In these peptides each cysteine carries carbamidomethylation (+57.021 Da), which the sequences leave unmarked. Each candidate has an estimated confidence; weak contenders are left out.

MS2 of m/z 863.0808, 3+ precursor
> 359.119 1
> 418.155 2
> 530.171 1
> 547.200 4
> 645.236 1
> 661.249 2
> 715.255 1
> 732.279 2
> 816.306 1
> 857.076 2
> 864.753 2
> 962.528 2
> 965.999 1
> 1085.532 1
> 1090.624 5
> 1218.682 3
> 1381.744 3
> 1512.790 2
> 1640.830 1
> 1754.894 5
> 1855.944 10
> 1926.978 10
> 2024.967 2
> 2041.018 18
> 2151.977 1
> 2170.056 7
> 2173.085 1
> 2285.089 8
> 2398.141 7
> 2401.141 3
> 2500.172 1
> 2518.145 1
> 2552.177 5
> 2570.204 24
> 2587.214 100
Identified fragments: {"962.53": "y9", "1090.62": "y10", "1218.68": "y11", "1381.74": "y12", "1512.79": "y13", "1640.83": "y14", "1754.89": "y15", "1855.94": "y16", "1926.98": "y17", "2041.02": "y18", "2170.06": "y19", "1085.53": "y19 2+", "2285.09": "y20", "2500.17": "y22", "418.16": "b4", "547.20": "b5", "661.25": "b6", "732.28": "b7", "530.17": "b5-NH3", "715.26": "b7-NH3", "816.31": "b8-NH3", "857.08": "prec-H2O 3+", "2587.21": "prec", "359.12": "int(NDE)"}
Peptide candidates:
#1 STNDENATNQMYQKPNGTLLGYK [99%]
Molecular formula: C109H171N31O40S
Calculated mass: 2586.2020 Da
Precursor error: +7.2 ppm
Cleavages seen: 13 of 22
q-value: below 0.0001
Protein: Surface antigen (SAMN05444388_101477, A0A1M5GMC7)
Protein positions: 45-67
Neutral mass: 2586.221 Da
Stretches of unproven order: T2-N3, P15-K23

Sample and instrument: The sample was sourced from Flavobacterium johnsoniae. Proteolysis was carried out with trypsin. Data acquired on timsTOF Pro.